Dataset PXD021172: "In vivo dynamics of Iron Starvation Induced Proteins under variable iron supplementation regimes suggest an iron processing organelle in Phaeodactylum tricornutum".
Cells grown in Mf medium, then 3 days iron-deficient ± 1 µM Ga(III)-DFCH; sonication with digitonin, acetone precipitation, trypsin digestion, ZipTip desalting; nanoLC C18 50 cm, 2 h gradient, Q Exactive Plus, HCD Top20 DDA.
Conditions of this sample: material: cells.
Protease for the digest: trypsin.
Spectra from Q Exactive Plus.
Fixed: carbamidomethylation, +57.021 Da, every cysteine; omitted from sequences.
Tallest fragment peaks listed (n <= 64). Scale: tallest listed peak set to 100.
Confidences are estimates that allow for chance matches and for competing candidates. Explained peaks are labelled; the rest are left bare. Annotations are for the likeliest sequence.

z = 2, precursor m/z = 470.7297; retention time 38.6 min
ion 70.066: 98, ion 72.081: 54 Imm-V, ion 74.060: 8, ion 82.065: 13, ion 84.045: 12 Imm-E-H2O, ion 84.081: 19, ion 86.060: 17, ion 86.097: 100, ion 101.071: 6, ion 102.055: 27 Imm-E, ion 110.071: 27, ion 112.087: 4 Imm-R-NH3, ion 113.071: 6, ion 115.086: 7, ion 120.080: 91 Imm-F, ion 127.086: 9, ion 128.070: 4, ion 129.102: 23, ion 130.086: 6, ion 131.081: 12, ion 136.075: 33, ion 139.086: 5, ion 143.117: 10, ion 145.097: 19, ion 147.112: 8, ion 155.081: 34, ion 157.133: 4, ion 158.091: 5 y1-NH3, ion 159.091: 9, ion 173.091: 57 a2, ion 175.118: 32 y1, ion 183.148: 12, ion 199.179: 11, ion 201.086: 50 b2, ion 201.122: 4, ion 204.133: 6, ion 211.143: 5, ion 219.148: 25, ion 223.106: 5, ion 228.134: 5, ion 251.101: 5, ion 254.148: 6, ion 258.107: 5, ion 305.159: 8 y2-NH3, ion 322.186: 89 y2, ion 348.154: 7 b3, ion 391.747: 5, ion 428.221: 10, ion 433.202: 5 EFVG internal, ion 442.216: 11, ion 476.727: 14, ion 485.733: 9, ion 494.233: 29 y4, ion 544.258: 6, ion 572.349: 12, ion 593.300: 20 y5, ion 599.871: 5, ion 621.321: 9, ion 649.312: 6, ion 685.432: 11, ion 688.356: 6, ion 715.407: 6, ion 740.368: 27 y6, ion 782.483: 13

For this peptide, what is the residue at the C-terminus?
R (arginine).

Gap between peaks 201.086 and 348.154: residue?
The difference is 147.068, which corresponds to phenylalanine (F), residue mass 147.068.

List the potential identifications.
- AEFVGDFR | 98%

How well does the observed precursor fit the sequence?
Error -0.2 ppm vs. calculated m/z 470.7298.